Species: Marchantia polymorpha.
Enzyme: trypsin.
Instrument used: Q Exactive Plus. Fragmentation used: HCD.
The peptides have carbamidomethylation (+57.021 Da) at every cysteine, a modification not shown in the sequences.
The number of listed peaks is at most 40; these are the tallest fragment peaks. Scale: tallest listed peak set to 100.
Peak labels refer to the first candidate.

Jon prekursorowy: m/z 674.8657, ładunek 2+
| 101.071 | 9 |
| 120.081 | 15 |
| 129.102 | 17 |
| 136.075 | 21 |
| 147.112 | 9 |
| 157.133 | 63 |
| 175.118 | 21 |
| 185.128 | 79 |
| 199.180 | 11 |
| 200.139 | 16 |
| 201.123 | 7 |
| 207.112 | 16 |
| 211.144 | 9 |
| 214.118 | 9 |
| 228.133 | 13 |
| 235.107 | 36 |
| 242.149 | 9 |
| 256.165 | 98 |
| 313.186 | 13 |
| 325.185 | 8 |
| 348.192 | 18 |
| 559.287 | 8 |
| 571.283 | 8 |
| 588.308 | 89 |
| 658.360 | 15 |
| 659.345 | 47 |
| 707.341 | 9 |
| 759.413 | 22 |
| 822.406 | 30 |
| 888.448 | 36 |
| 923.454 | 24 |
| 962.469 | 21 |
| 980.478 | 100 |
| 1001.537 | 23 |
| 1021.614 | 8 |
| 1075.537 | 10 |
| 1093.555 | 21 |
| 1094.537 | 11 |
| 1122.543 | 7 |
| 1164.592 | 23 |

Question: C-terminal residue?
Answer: Arginine (R).

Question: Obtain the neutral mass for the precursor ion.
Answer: Using (m/z − 1.00728) × 2, the mass is 1347.717 Da.

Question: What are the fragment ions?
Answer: 175.118: y1 +R, 588.308: y6, 659.345: y7 +A, 822.406: y8 +Y, 923.454: y9 +T, 980.478: y10 +G, 1093.555: y11 +L, 1164.592: y12 +A, 185.128: b2 +AI, 256.165: b3 +A, 571.283: y6-NH3, 962.469: y10-H2O, 157.133: a2, 242.149: int ALG, 136.075: Imm-Y

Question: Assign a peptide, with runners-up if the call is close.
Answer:
  AIALGTYAPGSTAR (very strong)
Likely interfering peptide: YAIIETGGQQLR (2+, m/z 674.86): 235.107: b2, 348.192: b3, 658.360: y6, 759.413: y7, 888.448: y8, 1001.537: y9